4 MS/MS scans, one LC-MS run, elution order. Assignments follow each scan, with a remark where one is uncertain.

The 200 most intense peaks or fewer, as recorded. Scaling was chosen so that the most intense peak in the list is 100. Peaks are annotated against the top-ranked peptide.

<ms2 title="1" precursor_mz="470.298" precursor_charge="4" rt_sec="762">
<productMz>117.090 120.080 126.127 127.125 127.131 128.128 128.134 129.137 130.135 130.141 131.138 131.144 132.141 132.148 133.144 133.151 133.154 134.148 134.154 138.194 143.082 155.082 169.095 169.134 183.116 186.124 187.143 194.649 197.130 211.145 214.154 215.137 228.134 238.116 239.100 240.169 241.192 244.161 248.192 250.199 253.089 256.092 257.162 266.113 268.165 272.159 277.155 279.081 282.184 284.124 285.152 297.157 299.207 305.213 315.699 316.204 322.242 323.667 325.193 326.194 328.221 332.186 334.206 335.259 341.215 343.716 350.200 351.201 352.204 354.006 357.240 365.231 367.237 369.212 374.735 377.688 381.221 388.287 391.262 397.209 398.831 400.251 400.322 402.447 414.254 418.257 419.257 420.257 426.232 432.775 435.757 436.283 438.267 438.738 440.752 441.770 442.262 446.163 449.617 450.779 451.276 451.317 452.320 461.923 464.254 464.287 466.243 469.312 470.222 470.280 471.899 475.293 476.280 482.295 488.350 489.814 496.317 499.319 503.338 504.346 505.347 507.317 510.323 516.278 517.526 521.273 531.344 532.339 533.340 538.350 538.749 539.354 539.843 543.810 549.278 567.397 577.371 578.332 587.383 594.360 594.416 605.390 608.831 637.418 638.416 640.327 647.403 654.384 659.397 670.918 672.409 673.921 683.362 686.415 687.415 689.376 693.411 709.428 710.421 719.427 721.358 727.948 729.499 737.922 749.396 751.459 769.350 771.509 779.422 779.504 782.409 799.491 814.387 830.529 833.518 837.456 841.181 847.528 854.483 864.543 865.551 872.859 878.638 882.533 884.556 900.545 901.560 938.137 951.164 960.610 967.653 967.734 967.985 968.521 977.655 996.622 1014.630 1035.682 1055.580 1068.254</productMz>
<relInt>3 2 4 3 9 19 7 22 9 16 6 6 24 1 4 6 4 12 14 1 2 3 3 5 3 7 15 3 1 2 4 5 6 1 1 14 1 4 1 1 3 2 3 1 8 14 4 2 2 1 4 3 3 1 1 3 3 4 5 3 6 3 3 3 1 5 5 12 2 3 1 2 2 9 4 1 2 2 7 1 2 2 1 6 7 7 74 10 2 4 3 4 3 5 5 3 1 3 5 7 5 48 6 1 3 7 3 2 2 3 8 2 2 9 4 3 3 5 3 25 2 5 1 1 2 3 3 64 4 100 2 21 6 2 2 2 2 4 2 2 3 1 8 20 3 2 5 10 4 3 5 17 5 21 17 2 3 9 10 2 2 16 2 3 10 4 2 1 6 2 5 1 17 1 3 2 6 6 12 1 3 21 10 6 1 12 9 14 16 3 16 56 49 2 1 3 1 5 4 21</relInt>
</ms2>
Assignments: 451.317 -> y(1)+, 538.350 -> y(2)+, 637.418 -> y(3)+, 751.459 -> y(4)+, 864.543 -> y(5)+, 432.775 -> y(5)++, 539.843 -> y(7)++, 419.257 -> b(1)+, 532.339 -> b(2)+, 686.415 -> b(4)+, 799.491 -> b(5)+, 900.545 -> b(6)+, 960.610 -> y(6)-NH3+, 587.383 -> y(8)-H2O++, 882.533 -> b(6)-H2O+, 391.262 -> a(1)+, 504.346 -> a(2)+, 268.165 -> internal-IPG, 272.159 -> internal-GIT, 328.221 -> internal-ITL, 341.215 -> internal-LLN, 369.212 -> internal-PGIT, 442.262 -> internal-TLLN, 482.295 -> internal-PGITL, 305.213 -> whole tag, 126.127 -> reporter ion, 127.125 -> reporter ion, 127.131 -> reporter ion, 128.128 -> reporter ion, 128.134 -> reporter ion, 129.137 -> reporter ion, 130.135 -> reporter ion, 130.141 -> reporter ion, 131.138 -> reporter ion, 131.144 -> reporter ion, 132.141 -> reporter ion, 132.148 -> reporter ion, 133.144 -> reporter ion, 133.151 -> reporter ion, 133.154 -> reporter ion, 134.148 -> reporter ion, 134.154 -> reporter ion, 420.257 -> b(1)+ 13C, 452.320 -> y(1)+ 13C, 505.347 -> a(2)+ 13C, 533.340 -> b(2)+ 13C, 539.354 -> y(2)+ 13C, 638.416 -> y(3)+ 13C, 687.415 -> b(4)+ 13C, 865.551 -> y(5)+ 13C
Match: [+304.2071]-NIPGITLLNVSK[+304.2071] isolated at M+1 0.99
From protein: Large ribosomal subunit protein uL4 (RPL4, P36578)
Observed mass: 1877.163 Da (M+1 peak)

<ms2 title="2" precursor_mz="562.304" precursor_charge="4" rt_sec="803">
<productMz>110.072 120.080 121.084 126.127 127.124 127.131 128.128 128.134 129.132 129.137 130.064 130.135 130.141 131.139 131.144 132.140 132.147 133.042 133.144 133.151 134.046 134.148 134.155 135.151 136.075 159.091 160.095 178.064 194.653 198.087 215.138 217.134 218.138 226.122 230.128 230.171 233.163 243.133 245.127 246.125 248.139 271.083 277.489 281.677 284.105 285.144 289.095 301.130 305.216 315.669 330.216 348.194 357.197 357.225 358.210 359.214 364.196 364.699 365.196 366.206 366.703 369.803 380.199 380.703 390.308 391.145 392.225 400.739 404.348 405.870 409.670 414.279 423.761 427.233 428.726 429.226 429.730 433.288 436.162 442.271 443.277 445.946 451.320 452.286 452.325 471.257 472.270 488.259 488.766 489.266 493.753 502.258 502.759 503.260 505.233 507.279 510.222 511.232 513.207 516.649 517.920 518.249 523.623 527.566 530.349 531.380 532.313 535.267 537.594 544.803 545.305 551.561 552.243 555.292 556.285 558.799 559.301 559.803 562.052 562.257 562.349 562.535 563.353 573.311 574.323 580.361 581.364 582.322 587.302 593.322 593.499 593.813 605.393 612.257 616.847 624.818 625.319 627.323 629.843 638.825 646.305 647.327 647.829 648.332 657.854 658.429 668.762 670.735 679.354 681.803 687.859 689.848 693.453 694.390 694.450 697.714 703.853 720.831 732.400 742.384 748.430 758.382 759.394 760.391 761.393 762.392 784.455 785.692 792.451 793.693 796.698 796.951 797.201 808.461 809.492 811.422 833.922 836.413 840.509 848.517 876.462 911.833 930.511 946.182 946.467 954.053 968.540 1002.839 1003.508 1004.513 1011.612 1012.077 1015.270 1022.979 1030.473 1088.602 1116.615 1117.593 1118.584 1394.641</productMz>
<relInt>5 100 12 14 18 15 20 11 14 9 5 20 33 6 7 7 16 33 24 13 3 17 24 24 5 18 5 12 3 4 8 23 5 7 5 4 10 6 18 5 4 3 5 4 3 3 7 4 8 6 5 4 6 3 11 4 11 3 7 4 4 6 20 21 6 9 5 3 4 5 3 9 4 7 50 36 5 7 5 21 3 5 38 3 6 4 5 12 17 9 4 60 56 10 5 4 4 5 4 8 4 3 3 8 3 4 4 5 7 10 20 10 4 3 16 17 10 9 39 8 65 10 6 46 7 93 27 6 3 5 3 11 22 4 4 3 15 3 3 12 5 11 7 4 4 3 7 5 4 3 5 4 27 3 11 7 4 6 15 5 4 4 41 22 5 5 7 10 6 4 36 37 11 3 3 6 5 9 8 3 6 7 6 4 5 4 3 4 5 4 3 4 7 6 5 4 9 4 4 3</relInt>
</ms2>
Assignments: 451.320 -> y(1)+, 580.361 -> y(2)+, 693.453 -> y(3)+, 840.509 -> y(4)+, 442.271 -> b(1)+, 573.311 -> b(2)+, 759.394 -> b(3)+, 380.199 -> b(3)++, 428.726 -> b(4)++, 1003.508 -> b(5)+, 502.258 -> b(5)++, 1116.615 -> b(6)+, 558.799 -> b(6)++, 638.825 -> b(7)++, 562.349 -> y(2)-H2O+, 281.677 -> y(2)-H2O++, 556.285 -> y(6)-NH3++, 555.292 -> b(2)-H2O+, 414.279 -> a(1)+, 1088.602 -> a(6)+, 215.138 -> internal-IE-CO, 217.134 -> internal-PF-CO, 243.133 -> internal-IE, 245.127 -> internal-PF, 289.095 -> internal-C[+57.0215]Q, 358.210 -> internal-PFI, 436.162 -> internal-C[+57.0215]QF, 110.072 -> H immonium, 120.080 -> F immonium, 133.042 -> C(cam) immonium, 159.091 -> W immonium, 305.216 -> whole tag, 126.127 -> reporter ion, 127.124 -> reporter ion, 127.131 -> reporter ion, 128.128 -> reporter ion, 128.134 -> reporter ion, 129.132 -> reporter ion, 129.137 -> reporter ion, 130.135 -> reporter ion, 130.141 -> reporter ion, 131.139 -> reporter ion, 131.144 -> reporter ion, 132.140 -> reporter ion, 132.147 -> reporter ion, 133.144 -> reporter ion, 133.151 -> reporter ion, 134.148 -> reporter ion, 134.155 -> reporter ion, 135.151 -> reporter ion, 121.084 -> F immonium 13C, 134.046 -> C(cam) immonium 13C, 160.095 -> W immonium 13C, 218.138 -> internal-PF-CO 13C, 359.214 -> internal-PFI 13C, 380.703 -> b(3)++ 13C, 429.226 -> b(4)++ 13C, 429.730 -> b(4)++ 13C2, 443.277 -> b(1)+ 13C, 452.325 -> y(1)+ 13C, 502.759 -> b(5)++ 13C, 503.260 -> b(5)++ 13C2, 559.301 -> b(6)++ 13C, 559.803 -> b(6)++ 13C2, 563.353 -> y(2)-H2O+ 13C, 581.364 -> y(2)+ 13C, 694.450 -> y(3)+ 13C, 760.391 -> b(3)+ 13C, 761.393 -> b(3)+ 13C2, 1004.513 -> b(5)+ 13C
Match: [+304.2071]-HMWPFIC[+57.0215]QFIEK[+304.2071] isolated at M+2 0.99
From protein: Extended synaptotagmin-2 (ESYT2, A0FGR8)
Observed mass: 2245.187 Da (M+2 peak)

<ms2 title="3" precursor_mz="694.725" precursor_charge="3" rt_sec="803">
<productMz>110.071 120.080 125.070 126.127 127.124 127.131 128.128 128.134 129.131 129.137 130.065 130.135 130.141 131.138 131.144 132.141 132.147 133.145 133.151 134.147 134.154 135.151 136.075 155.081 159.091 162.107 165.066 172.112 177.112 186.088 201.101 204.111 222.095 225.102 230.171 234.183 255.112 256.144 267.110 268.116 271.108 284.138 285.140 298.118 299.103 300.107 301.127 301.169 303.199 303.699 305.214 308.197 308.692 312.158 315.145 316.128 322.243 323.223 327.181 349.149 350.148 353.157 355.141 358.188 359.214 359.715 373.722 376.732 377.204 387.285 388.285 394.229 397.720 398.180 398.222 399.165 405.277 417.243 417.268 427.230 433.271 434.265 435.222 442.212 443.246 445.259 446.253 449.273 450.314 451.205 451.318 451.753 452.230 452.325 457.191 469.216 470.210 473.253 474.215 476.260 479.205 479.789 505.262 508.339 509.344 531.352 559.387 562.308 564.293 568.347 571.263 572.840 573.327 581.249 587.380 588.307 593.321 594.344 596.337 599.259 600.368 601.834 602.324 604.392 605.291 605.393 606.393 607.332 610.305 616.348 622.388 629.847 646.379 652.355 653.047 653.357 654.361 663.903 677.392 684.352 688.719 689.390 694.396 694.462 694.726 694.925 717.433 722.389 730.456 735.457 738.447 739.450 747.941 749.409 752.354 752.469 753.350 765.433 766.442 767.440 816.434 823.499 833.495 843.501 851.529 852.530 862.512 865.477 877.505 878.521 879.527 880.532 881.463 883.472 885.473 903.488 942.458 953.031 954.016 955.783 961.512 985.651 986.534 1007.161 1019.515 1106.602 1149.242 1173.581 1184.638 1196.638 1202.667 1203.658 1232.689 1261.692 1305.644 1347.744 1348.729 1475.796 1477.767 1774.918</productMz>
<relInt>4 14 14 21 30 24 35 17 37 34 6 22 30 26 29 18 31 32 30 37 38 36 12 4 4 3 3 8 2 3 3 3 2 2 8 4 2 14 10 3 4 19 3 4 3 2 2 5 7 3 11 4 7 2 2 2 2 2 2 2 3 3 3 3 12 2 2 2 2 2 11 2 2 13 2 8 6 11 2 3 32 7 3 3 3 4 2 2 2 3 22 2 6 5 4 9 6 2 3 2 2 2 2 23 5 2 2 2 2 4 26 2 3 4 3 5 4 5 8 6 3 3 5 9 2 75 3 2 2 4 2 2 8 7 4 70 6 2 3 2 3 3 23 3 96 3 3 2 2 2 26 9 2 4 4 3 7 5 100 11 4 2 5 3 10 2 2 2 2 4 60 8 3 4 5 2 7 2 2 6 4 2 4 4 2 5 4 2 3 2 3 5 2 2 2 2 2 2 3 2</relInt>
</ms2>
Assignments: 451.318 -> y(1)+, 508.339 -> y(2)+, 605.393 -> y(3)+, 303.199 -> y(3)++, 752.469 -> y(4)+, 376.732 -> y(4)++, 823.499 -> y(5)+, 1106.602 -> y(7)+, 1203.658 -> y(8)+, 602.324 -> y(8)++, 433.271 -> b(1)+, 596.337 -> b(2)+, 653.357 -> b(3)+, 766.442 -> b(4)+, 879.527 -> b(5)+, 1477.767 -> b(10)+, 587.380 -> y(3)-H2O+, 903.488 -> y(6)-NH3+, 749.409 -> b(4)-NH3+, 862.512 -> b(5)-NH3+, 405.277 -> a(1)+, 568.347 -> a(2)+, 738.447 -> a(4)+, 851.529 -> a(5)+, 688.719 -> precursor-H2O+++, 694.726 -> precursor+++, 155.081 -> internal-PG, 256.144 -> internal-PW-CO, 284.138 -> internal-PW, 316.128 -> internal-N[-17.0265]AF, 355.141 -> internal-WN[-17.0265]A, 599.259 -> internal-PWN[-17.0265]AF, 120.080 -> F immonium, 136.075 -> Y immonium, 159.091 -> W immonium, 305.214 -> whole tag, 126.127 -> reporter ion, 127.124 -> reporter ion, 127.131 -> reporter ion, 128.128 -> reporter ion, 128.134 -> reporter ion, 129.131 -> reporter ion, 129.137 -> reporter ion, 130.135 -> reporter ion, 130.141 -> reporter ion, 131.138 -> reporter ion, 131.144 -> reporter ion, 132.141 -> reporter ion, 132.147 -> reporter ion, 133.145 -> reporter ion, 133.151 -> reporter ion, 134.147 -> reporter ion, 134.154 -> reporter ion, 135.151 -> reporter ion, 285.140 -> internal-PW 13C, 303.699 -> y(3)++ 13C, 452.325 -> y(1)+ 13C, 509.344 -> y(2)+ 13C, 606.393 -> y(3)+ 13C, 654.361 -> b(3)+ 13C, 739.450 -> a(4)+ 13C, 767.440 -> b(4)+ 13C, 852.530 -> a(5)+ 13C, 880.532 -> b(5)+ 13C
Match: [+304.2071]-QYGIIPWN[-17.0265]AFPGK[+304.2071] 0.70
Observed mass: 2081.153 Da

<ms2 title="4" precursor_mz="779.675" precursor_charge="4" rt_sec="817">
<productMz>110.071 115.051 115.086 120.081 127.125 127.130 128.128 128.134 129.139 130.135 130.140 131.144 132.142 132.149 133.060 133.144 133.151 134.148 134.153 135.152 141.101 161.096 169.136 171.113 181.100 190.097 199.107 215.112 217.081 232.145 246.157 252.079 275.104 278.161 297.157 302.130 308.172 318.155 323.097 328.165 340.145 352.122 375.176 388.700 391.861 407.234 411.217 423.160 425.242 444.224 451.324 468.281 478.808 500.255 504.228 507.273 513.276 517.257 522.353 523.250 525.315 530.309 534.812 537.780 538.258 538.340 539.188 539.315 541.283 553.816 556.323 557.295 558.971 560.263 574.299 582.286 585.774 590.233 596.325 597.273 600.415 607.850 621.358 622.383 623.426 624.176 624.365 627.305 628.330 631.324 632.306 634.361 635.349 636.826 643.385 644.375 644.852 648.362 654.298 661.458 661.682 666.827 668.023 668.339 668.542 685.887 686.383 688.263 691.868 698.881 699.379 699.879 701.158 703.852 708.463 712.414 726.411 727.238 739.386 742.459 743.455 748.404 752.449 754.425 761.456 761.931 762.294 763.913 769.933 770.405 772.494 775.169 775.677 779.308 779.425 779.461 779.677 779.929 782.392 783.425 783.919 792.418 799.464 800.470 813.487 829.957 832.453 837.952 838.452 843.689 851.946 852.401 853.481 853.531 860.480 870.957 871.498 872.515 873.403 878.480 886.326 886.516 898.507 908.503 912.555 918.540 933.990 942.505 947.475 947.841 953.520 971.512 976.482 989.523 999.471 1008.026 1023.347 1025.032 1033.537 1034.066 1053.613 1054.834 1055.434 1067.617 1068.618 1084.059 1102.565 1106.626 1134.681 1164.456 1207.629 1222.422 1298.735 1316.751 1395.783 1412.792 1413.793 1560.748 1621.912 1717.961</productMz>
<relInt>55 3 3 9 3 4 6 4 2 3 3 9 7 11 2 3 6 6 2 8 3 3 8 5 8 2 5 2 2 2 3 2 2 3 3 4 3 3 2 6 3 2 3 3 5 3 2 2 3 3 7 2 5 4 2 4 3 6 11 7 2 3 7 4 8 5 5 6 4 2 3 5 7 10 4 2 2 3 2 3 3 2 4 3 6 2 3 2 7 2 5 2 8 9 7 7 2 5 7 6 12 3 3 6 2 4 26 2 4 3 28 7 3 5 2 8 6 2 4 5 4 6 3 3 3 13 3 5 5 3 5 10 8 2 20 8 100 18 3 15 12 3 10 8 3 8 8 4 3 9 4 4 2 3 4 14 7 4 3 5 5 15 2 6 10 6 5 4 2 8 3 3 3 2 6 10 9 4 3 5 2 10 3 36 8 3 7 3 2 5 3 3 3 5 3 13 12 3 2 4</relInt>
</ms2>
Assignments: 530.309 -> y(5)+, 643.385 -> y(6)+, 742.459 -> y(7)+, 871.498 -> y(8)+, 1067.617 -> y(10)+, 607.850 -> y(11)++, 1412.792 -> y(13)+, 1717.961 -> y(16)+, 1033.537 -> y(19)++, 644.852 -> y(23)++++, 468.281 -> b(1)+, 539.315 -> b(2)+, 686.383 -> b(3)+, 799.464 -> b(4)+, 912.555 -> b(5)+, 525.315 -> b(6)++, 1106.626 -> b(7)+, 553.816 -> b(7)++, 635.349 -> b(8)++, 699.379 -> b(9)++, 783.425 -> b(11)++, 851.946 -> b(12)++, 215.112 -> y(2)-NH3+, 513.276 -> y(5)-NH3+, 853.481 -> y(8)-H2O+, 1395.783 -> y(13)-NH3+, 1025.032 -> y(19)-NH3++, 739.386 -> b(10)-NH3++, 942.505 -> b(14)-NH3++, 775.169 -> precursor-NH3++++, 779.425 -> precursor++++, 297.157 -> internal-QPA, 308.172 -> internal-LHG, 110.071 -> H immonium, 120.081 -> F immonium, 127.125 -> reporter ion, 127.130 -> reporter ion, 128.128 -> reporter ion, 128.134 -> reporter ion, 129.139 -> reporter ion, 130.135 -> reporter ion, 130.140 -> reporter ion, 131.144 -> reporter ion, 132.142 -> reporter ion, 132.149 -> reporter ion, 133.144 -> reporter ion, 133.151 -> reporter ion, 134.148 -> reporter ion, 134.153 -> reporter ion, 135.152 -> reporter ion, 699.879 -> b(9)++ 13C, 743.455 -> y(7)+ 13C, 779.677 -> precursor++++ 13C, 779.929 -> precursor++++ 13C2, 800.470 -> b(4)+ 13C, 1068.618 -> y(10)+ 13C, 1413.793 -> y(13)+ 13C
Match: [+304.2071]-YAFLLHGYQPAHPTFPVEVLINAGR isolated at M+1 0.99
From protein: Laminin subunit alpha-5 (LAMA5, O15230)
Observed mass: 3114.671 Da (M+1 peak)

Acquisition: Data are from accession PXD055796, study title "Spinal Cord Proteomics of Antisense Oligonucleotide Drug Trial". Species: Homo sapiens. The sample: run type: fraction series; material: spinal cord tissue; extract: high-pH reversed-phase peptide fraction; fraction: 43. Proteins were cut into peptides with trypsin. Which instrument and fragmentation? Orbitrap Astral and HCD.